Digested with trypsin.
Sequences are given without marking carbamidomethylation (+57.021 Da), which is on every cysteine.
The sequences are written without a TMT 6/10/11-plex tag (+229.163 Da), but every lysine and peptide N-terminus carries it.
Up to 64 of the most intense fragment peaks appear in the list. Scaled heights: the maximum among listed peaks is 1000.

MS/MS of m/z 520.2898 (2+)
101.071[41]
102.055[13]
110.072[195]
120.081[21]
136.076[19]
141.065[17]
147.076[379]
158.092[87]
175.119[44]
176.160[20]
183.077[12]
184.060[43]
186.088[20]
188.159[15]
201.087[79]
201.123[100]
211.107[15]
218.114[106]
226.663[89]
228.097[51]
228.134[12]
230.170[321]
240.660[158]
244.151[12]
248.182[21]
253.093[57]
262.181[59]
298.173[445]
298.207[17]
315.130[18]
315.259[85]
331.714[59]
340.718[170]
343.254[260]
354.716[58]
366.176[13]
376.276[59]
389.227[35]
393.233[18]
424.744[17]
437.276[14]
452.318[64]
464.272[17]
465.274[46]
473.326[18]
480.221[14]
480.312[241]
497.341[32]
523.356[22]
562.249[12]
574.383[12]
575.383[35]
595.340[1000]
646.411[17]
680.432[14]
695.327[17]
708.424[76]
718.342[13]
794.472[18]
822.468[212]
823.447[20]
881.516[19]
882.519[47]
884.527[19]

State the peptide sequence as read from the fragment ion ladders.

The neutral mass is 1038.565 Da for the 2+ precursor at m/z 520.2898.

b ladder, starting at 1.007 for a proton, read from the N-terminus:
b1 343.254: +342.247 = L/I with the terminal +229.16
b2 480.312: +137.058 = H
b3 595.340: +115.028 = D
b4 708.424: +113.084 = L/I
b5 822.468: +114.044 = N
MH+ - H2O - last b ion: 199.09 = a gap that fits A + Q (order open)

Partial sequence: LHDLN<199.09>. Leu and Ile weigh the same, so both are written L.

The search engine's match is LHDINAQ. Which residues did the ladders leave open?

- AQ: calculated 199.096, observed 199.09
The peptide's calculated mass is 1038.566 Da.

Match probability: 98%
Identified fragments: 101.071 immonium Q; 110.072 immonium H; 147.076 y1; 158.092 int(NA-28); 186.088 int(NA); 201.087 y2-17; 218.114 y2; 228.134 int(IN); 230.170 intact tag; 253.093 int(HD); 315.130 y3-17; 315.259 a1; 343.254 b1; 354.716 b4^2+; 366.176 int(HDI); 452.318 a2; 480.221 int(HDIN); 480.312 b2; 595.340 b3; 680.432 a4; 708.424 b4; 794.472 a5; 822.468 b5